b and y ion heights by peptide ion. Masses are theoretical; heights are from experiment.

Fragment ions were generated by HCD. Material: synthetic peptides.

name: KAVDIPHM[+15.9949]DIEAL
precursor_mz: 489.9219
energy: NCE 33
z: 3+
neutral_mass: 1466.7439
productMz: [132.102,200.139,203.139,299.208,381.219,414.235,454.737,512.250,527.319,568.792,624.372,633.313,668.832,761.430,908.466,1023.493]
intensity: [9999,709,3728,738,943,1380,1084,8134,1899,2138,92,2583,856,483,58,96]
ann: ["y1","b2","y2","b3","b7²⁺","b4","b8²⁺","b9²⁺","b5","b10²⁺","b6","b11²⁺","b12²⁺","b7","b8","b9"]

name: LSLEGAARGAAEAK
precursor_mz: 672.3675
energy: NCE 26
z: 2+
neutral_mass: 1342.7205
productMz: [147.113,201.123,218.150,314.207,347.193,418.230,443.250,451.246,463.756,499.275,515.767,546.288,563.796,572.309,599.315,615.826,702.389,773.426,798.447,844.464,901.485,926.505,997.543,1030.528,1126.585,1143.612,1197.622,1230.644]
intensity: [2907,1351,9003,189,690,825,1135,1981,194,581,1348,953,1405,4292,533,4289,529,826,580,572,3711,1225,1637,2329,9999,659,3969,219]
ann: ["y1","b2","y2","b3","y3","y4","b4","y10²⁺","b10²⁺","b11²⁺","y11²⁺","y6","b12²⁺","y12²⁺","b13²⁺","y13²⁺","y7","y8","b8","y9","y10","b10","b11","y11","b12","y12","b13","y13"]

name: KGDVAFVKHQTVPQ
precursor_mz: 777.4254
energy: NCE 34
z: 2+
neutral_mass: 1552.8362
productMz: [147.076,186.124,244.129,301.151,343.198,400.219,471.256,491.777,555.806,572.304,606.330,618.325,655.864,704.391,709.363,717.393,837.458,845.488,936.526,982.547,1083.595,1110.605,1154.632,1211.653,1310.722]
intensity: [1704,125,9999,664,274,381,324,78,191,46,543,497,737,49,156,912,166,451,97,168,188,286,117,384,1633]
ann: ["y1","b2","y2","b3","y3","b4","b5","b9²⁺","b10²⁺","y5","b11²⁺","b6","b12²⁺","b13²⁺","y6","b7","y7","b8","y8","b9","y9","b10","y10","b11","b12"]

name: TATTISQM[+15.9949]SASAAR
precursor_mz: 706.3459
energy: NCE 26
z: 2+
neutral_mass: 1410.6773
productMz: [173.092,175.119,246.156,274.140,317.193,375.187,404.225,419.198,462.714,475.262,488.271,519.256,562.294,569.780,575.304,620.304,655.822,703.362,709.330,837.388,850.398,924.420,1008.467,1037.504,1138.552,1239.600]
intensity: [1482,473,590,902,553,994,1081,230,710,617,669,1020,1553,818,258,1784,102,106,1672,2320,99,9999,55,2250,1274,581]
ann: ["b2","y1","y2","b3","y3","b4","y4","y8²⁺","y9²⁺","y5","b5","y10²⁺","y6","y11²⁺","b6","y12²⁺","y13²⁺","b7","y7","y8","b8","y9","b10","y10","y11","y12"]

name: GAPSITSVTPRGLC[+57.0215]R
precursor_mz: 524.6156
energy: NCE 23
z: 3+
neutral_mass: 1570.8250
productMz: [129.066,226.119,313.151,379.708,426.235,430.232,479.766,523.282,527.282,573.806,630.348,673.864,699.364,713.383,722.390]
intensity: [1047,360,369,329,378,433,465,2417,326,9999,5477,7692,271,357,8469]
ann: ["b2","b3","b4","y6²⁺","b5","y7²⁺","y8²⁺","y9²⁺","b6","y10²⁺","y11²⁺","y12²⁺","b14²⁺","b8","y13²⁺"]

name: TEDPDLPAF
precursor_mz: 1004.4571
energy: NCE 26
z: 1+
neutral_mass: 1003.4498
productMz: [231.098,237.123,334.176,346.124,443.177,447.260,558.204,659.340,671.288,768.341,774.367,839.378]
intensity: [69,105,3845,599,192,635,1046,1503,9999,495,460,668]
ann: ["b2","y2","y3","b3","b4","y4","b5","y6","b6","b7","y7","b8"]

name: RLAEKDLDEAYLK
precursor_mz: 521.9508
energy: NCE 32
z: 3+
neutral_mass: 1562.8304
productMz: [147.113,260.197,270.192,299.687,341.230,357.201,413.743,423.260,426.229,470.272,471.256,494.297,535.777,547.790,571.296,598.367,623.340,647.830,652.828,704.372,709.370,713.394,738.367,826.478,851.451,941.505,966.478,1070.548,1094.573,1141.585,1304.648]
intensity: [7074,3354,803,345,3147,9999,3842,1710,152,8090,4751,2544,1210,830,3879,3354,3549,179,2676,223,629,3379,6386,535,2756,635,2536,242,137,527,380]
ann: ["y1","y2","b2","b5²⁺","b3","b6²⁺","b7²⁺","y3","y7²⁺","b4","b8²⁺","y4","b9²⁺","y9²⁺","b10²⁺","b5","y5","y11²⁺","b11²⁺","y12²⁺","b12²⁺","b6","y6","b7","y7","b8","y8","b9","y9","b10","b11"]

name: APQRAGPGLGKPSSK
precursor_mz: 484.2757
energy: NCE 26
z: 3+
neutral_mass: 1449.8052
productMz: [147.113,169.097,234.145,291.161,302.177,339.688,368.198,418.230,424.741,435.756,517.299,577.836,581.315,603.346,641.865,652.857,690.391,735.390,773.452,848.474]
intensity: [5254,2182,1600,2191,1373,1817,2783,5012,4775,2644,2887,2421,3637,9999,9866,1545,7916,1728,1827,2002]
ann: ["y1","b2","y2","b6²⁺","y6²⁺","b7²⁺","b8²⁺","y4","b9²⁺","y9²⁺","b11²⁺","y12²⁺","b6","y6","y13²⁺","b14²⁺","y14²⁺","b8","y8","b9"]